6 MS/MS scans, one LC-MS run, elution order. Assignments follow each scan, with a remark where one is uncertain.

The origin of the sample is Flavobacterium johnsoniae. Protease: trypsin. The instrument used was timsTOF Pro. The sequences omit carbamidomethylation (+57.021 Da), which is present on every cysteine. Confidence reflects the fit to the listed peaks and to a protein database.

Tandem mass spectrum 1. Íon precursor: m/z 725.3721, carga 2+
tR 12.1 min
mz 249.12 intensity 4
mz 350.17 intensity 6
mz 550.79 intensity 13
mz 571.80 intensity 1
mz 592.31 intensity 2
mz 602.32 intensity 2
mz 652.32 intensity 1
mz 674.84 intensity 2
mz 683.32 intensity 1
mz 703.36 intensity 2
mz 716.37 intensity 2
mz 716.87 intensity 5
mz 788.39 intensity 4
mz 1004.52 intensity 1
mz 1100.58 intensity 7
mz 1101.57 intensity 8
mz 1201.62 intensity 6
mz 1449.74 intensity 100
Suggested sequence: TFTPSKGNAQGVDK
Estimated probability: 90%
Theoretical neutral mass: 1448.7260 Da
Explained intensity: 91%
Backbone bonds with an ion: 5 of 13
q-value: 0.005
Measured neutral mass: 1448.730 Da
Residues whose order the peaks leave open: P4-K6, G7-D13
Labelled peaks:
mz 249.12 intensity 4 b2
mz 350.17 intensity 6 b3
mz 550.79 intensity 13 y11²⁺
mz 571.80 intensity 1 unknown
mz 592.31 intensity 2 y12-H2O²⁺
mz 602.32 intensity 2 unknown
mz 652.32 intensity 1 b13²⁺
mz 674.84 intensity 2 y13²⁺
mz 683.32 intensity 1 unknown
mz 703.36 intensity 2 unknown
mz 716.37 intensity 2 prec-H2O²⁺
mz 716.87 intensity 5 prec-NH3²⁺
mz 788.39 intensity 4 y8
mz 1004.52 intensity 1 unknown
mz 1100.58 intensity 7 y11
mz 1101.57 intensity 8 unknown
mz 1201.62 intensity 6 y12
mz 1449.74 intensity 100 prec

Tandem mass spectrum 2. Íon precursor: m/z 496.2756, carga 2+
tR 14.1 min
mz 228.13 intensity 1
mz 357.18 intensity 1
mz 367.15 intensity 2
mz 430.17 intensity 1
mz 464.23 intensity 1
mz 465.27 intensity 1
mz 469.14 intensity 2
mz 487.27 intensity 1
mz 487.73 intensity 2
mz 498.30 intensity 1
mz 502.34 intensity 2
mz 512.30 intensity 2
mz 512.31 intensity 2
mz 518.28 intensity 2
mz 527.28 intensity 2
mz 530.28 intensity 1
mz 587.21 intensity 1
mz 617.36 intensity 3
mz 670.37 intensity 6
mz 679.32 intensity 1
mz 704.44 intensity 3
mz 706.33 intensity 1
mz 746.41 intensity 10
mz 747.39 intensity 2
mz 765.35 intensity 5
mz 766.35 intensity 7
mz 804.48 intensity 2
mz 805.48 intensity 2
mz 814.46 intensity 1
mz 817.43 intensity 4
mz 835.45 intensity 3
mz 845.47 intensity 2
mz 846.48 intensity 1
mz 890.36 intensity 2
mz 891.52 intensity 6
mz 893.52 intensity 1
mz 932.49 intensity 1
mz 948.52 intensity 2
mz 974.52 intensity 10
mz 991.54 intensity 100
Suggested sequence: RLNAGTGFR
Estimated probability: 70%
Measured neutral mass: 990.537 Da
Labelled peaks:
mz 228.13 intensity 1 unknown
mz 357.18 intensity 1 unknown
mz 367.15 intensity 2 unknown
mz 430.17 intensity 1 unknown
mz 464.23 intensity 1 unknown
mz 465.27 intensity 1 unknown
mz 469.14 intensity 2 unknown
mz 487.27 intensity 1 prec-H2O²⁺
mz 487.73 intensity 2 unknown
mz 498.30 intensity 1 unknown
mz 502.34 intensity 2 unknown
mz 512.30 intensity 2 b5
mz 512.31 intensity 2 unknown
mz 518.28 intensity 2 unknown
mz 527.28 intensity 2 unknown
mz 530.28 intensity 1 unknown
mz 587.21 intensity 1 unknown
mz 617.36 intensity 3 unknown
mz 670.37 intensity 6 b7
mz 679.32 intensity 1 unknown
mz 704.44 intensity 3 unknown
mz 706.33 intensity 1 unknown
mz 746.41 intensity 10 unknown
mz 747.39 intensity 2 unknown
mz 765.35 intensity 5 unknown
mz 766.35 intensity 7 unknown
mz 804.48 intensity 2 unknown
mz 805.48 intensity 2 unknown
mz 814.46 intensity 1 unknown
mz 817.43 intensity 4 b8
mz 835.45 intensity 3 y8
mz 845.47 intensity 2 unknown
mz 846.48 intensity 1 unknown
mz 890.36 intensity 2 unknown
mz 891.52 intensity 6 unknown
mz 893.52 intensity 1 unknown
mz 932.49 intensity 1 unknown
mz 948.52 intensity 2 unknown
mz 974.52 intensity 10 unknown
mz 991.54 intensity 100 prec

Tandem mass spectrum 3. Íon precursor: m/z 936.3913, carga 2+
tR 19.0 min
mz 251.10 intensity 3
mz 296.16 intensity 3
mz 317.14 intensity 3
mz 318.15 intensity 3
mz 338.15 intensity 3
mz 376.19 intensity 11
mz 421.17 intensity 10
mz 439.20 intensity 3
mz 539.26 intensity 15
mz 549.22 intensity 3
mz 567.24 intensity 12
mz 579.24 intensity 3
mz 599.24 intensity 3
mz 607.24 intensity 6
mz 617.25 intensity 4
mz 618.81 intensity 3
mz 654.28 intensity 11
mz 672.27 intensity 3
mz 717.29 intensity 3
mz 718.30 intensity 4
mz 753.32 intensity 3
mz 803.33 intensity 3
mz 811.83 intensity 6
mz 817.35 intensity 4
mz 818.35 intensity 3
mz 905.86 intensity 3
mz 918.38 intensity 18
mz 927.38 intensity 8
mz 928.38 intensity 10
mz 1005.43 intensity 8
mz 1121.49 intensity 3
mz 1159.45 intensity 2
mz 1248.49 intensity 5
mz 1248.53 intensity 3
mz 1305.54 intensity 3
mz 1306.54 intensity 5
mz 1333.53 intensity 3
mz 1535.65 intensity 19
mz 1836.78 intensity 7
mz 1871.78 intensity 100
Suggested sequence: SYSTQGQN[Deamidated]STYDYSNR
Estimated probability: 70%
Close rivals: SYSTQGQ[Deamidated]NSTYDYSNR, probability 25%
From protein: Vitellogenin II (SAMN05444388_102518, A0A1M5JG88)
Protein positions: 268-283
Organism: Flavobacterium johnsoniae
Measured neutral mass: 1870.768 Da
Labelled peaks (first sequence):
mz 251.10 intensity 3 b2
mz 296.16 intensity 3 unknown
mz 317.14 intensity 3 internal STQ
mz 318.15 intensity 3 unknown
mz 338.15 intensity 3 unknown
mz 376.19 intensity 11 y3
mz 421.17 intensity 10 b4-H2O
mz 439.20 intensity 3 unknown
mz 539.26 intensity 15 y4
mz 549.22 intensity 3 b5-H2O
mz 567.24 intensity 12 b5
mz 579.24 intensity 3 unknown
mz 599.24 intensity 3 unknown
mz 607.24 intensity 6 b6-NH3
mz 617.25 intensity 4 unknown
mz 618.81 intensity 3 unknown
mz 654.28 intensity 11 y5
mz 672.27 intensity 3 unknown
mz 717.29 intensity 3 y12²⁺
mz 718.30 intensity 4 unknown
mz 753.32 intensity 3 unknown
mz 803.33 intensity 3 unknown
mz 811.83 intensity 6 unknown
mz 817.35 intensity 4 y6
mz 818.35 intensity 3 unknown
mz 905.86 intensity 3 unknown
mz 918.38 intensity 18 unknown
mz 927.38 intensity 8 prec-H2O²⁺
mz 928.38 intensity 10 unknown
mz 1005.43 intensity 8 y8
mz 1121.49 intensity 3 unknown
mz 1159.45 intensity 2 unknown
mz 1248.49 intensity 5 unknown
mz 1248.53 intensity 3 unknown
mz 1305.54 intensity 3 y11
mz 1306.54 intensity 5 unknown
mz 1333.53 intensity 3 b12
mz 1535.65 intensity 19 unknown
mz 1836.78 intensity 7 unknown
mz 1871.78 intensity 100 prec

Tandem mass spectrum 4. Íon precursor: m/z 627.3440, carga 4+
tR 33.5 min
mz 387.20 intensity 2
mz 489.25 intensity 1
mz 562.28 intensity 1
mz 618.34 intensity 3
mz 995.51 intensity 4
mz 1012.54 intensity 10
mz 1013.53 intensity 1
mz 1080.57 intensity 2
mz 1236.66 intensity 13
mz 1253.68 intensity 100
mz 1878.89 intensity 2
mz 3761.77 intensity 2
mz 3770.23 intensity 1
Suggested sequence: no reliable match
Measured neutral mass: 2505.347 Da

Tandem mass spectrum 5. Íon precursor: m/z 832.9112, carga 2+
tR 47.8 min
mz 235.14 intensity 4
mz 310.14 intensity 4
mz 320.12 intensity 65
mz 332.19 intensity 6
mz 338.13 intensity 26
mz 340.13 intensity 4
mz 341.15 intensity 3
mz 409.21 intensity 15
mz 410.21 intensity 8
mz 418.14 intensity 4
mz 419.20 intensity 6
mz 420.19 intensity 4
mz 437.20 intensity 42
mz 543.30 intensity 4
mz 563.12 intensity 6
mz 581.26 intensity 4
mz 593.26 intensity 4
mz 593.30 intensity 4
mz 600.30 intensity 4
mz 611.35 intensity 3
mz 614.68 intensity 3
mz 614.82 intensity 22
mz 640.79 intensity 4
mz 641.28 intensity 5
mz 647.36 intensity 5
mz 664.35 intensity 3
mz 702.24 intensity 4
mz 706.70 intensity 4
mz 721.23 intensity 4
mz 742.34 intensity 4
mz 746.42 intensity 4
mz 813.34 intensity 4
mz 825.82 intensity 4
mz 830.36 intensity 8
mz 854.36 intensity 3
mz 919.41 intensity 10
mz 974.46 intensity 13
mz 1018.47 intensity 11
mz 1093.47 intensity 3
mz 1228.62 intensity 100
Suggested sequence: SSYVPLVANDSAENKA
Estimated probability: 85%
Theoretical neutral mass: 1663.8053 Da
Explained intensity: 73%
Backbone bonds with an ion: 5 of 15
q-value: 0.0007
From protein: Chemotaxis protein MotB (SAMN05444388_11065, A0A1M5SNU0)
Protein positions: 233-248
Organism: Flavobacterium johnsoniae
Measured neutral mass: 1663.808 Da
Residues whose order the peaks leave open: S1-Y3, P5-L6, A8-E13, N14-A16
Labelled peaks:
mz 235.14 intensity 4 unknown
mz 310.14 intensity 4 a3
mz 320.12 intensity 65 b3-H2O
mz 332.19 intensity 6 y3
mz 338.13 intensity 26 b3
mz 340.13 intensity 4 unknown
mz 341.15 intensity 3 unknown
mz 409.21 intensity 15 a4
mz 410.21 intensity 8 unknown
mz 418.14 intensity 4 unknown
mz 419.20 intensity 6 b4-H2O
mz 420.19 intensity 4 unknown
mz 437.20 intensity 42 b4
mz 543.30 intensity 4 unknown
mz 563.12 intensity 6 unknown
mz 581.26 intensity 4 unknown
mz 593.26 intensity 4 unknown
mz 593.30 intensity 4 unknown
mz 600.30 intensity 4 unknown
mz 611.35 intensity 3 unknown
mz 614.68 intensity 3 unknown
mz 614.82 intensity 22 y12²⁺
mz 640.79 intensity 4 unknown
mz 641.28 intensity 5 unknown
mz 647.36 intensity 5 unknown
mz 664.35 intensity 3 y13²⁺
mz 702.24 intensity 4 unknown
mz 706.70 intensity 4 unknown
mz 721.23 intensity 4 unknown
mz 742.34 intensity 4 unknown
mz 746.42 intensity 4 b7
mz 813.34 intensity 4 unknown
mz 825.82 intensity 4 unknown
mz 830.36 intensity 8 y8-H2O
mz 854.36 intensity 3 unknown
mz 919.41 intensity 10 y9
mz 974.46 intensity 13 unknown
mz 1018.47 intensity 11 y10
mz 1093.47 intensity 3 unknown
mz 1228.62 intensity 100 y12

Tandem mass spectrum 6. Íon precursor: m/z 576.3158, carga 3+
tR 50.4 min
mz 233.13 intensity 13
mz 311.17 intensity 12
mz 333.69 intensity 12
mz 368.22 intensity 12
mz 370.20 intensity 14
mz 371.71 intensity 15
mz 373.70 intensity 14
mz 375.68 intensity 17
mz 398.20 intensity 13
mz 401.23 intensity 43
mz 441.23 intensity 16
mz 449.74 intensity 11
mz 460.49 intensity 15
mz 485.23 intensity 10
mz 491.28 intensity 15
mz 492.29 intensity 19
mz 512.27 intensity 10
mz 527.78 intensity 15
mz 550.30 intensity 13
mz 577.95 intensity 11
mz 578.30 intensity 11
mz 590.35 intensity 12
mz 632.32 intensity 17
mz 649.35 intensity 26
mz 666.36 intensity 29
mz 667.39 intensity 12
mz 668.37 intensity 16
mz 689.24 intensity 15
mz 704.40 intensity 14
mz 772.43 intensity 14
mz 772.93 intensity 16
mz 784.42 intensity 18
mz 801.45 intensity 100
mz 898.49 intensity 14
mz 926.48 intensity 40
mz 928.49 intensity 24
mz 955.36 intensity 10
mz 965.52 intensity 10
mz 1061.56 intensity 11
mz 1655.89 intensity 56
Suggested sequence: ANGGRPLPYPNVSSLGK
Estimated probability: 90%
Theoretical neutral mass: 1725.9162 Da
Explained intensity: 52%
Backbone bonds with an ion: 6 of 16
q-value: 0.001
From protein: SusC-like TonB-dependent receptor (Fjoh_2431, A5FH56)
Protein positions: 263-279
Organism: Flavobacterium johnsoniae
Measured neutral mass: 1725.926 Da
Residues whose order the peaks leave open: N2-L7, P8-Y9, S13-K17
Labelled peaks:
mz 233.13 intensity 13 unknown
mz 311.17 intensity 12 internal PNV
mz 333.69 intensity 12 b7²⁺
mz 368.22 intensity 12 unknown
mz 370.20 intensity 14 unknown
mz 371.71 intensity 15 unknown
mz 373.70 intensity 14 b8-NH3²⁺
mz 375.68 intensity 17 unknown
mz 398.20 intensity 13 unknown
mz 401.23 intensity 43 y8²⁺
mz 441.23 intensity 16 unknown
mz 449.74 intensity 11 unknown
mz 460.49 intensity 15 unknown
mz 485.23 intensity 10 unknown
mz 491.28 intensity 15 y5
mz 492.29 intensity 19 unknown
mz 512.27 intensity 10 b10²⁺
mz 527.78 intensity 15 unknown
mz 550.30 intensity 13 unknown
mz 577.95 intensity 11 unknown
mz 578.30 intensity 11 unknown
mz 590.35 intensity 12 y6
mz 632.32 intensity 17 unknown
mz 649.35 intensity 26 b7-NH3
mz 666.36 intensity 29 unknown
mz 667.39 intensity 12 unknown
mz 668.37 intensity 16 unknown
mz 689.24 intensity 15 unknown
mz 704.40 intensity 14 y7
mz 772.43 intensity 14 unknown
mz 772.93 intensity 16 unknown
mz 784.42 intensity 18 y8-NH3
mz 801.45 intensity 100 y8
mz 898.49 intensity 14 a9
mz 926.48 intensity 40 b9
mz 928.49 intensity 24 unknown
mz 955.36 intensity 10 unknown
mz 965.52 intensity 10 unknown
mz 1061.56 intensity 11 y10
mz 1655.89 intensity 56 y16